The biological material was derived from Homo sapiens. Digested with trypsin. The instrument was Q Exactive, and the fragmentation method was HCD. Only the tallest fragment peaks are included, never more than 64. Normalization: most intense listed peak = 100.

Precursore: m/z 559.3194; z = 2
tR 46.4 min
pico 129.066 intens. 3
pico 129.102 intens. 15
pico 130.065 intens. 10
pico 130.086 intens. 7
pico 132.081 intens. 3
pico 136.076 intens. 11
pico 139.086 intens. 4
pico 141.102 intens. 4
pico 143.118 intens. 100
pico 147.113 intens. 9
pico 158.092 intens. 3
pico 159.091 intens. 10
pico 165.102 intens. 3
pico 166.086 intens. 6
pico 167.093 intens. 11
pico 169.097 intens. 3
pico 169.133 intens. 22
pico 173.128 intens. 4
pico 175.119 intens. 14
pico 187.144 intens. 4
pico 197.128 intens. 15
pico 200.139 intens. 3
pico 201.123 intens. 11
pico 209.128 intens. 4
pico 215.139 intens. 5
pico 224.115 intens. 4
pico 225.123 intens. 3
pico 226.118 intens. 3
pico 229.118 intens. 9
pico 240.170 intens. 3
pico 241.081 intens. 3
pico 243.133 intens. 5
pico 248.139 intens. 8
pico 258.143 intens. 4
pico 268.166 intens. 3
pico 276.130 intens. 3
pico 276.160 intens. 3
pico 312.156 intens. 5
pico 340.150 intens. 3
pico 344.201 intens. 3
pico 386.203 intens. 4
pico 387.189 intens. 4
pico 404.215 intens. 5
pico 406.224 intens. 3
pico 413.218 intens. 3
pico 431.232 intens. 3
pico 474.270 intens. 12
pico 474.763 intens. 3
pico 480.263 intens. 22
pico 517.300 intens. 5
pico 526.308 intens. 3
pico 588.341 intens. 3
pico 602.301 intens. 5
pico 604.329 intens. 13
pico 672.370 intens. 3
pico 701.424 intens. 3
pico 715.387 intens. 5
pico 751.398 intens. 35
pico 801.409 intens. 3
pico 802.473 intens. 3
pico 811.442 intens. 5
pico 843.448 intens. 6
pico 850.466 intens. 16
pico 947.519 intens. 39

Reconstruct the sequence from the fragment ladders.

Neutral precursor mass: 1116.624 Da, from m/z 559.3194 at charge 2+.

y ladder from the C-terminus, baseline water + proton = 19.018:
y1 147.113: +128.095 = K
y2 276.160: +129.047 = E
y3 404.215: +128.055 = Q
y4 517.300: +113.085 = L/I
y5 604.329: +87.029 = S
y6 751.398: +147.069 = F
y7 850.466: +99.068 = V
y8 947.519: +97.053 = P
MH+ exceeds the last y ion by 170.11, corresponding to L/I with the terminal +57.02

Answer: the peptide is (cam)-LPVFSLQEK, with calculated mass 1116.618 Da. The ladders do not distinguish L from I.

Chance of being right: 90%
Annotated peaks: 129.102 is y1-H2O, 130.086 is y1-NH3, 143.118 is a1, 147.113 is y1, 169.133 is int(PV-CO), 173.128 is int(SL-CO), 197.128 is int(PV), 201.123 is int(SL), 240.170 is a2, 258.143 is y2-H2O, 268.166 is b2, 276.160 is y2, 386.203 is y3-H2O, 387.189 is y3-NH3, 404.215 is y3, 431.232 is int(PVFS), 474.270 is y8²⁺, 517.300 is y4, 604.329 is y5, 672.370 is int(PVFSLQ), 751.398 is y6, 850.466 is y7, 947.519 is y8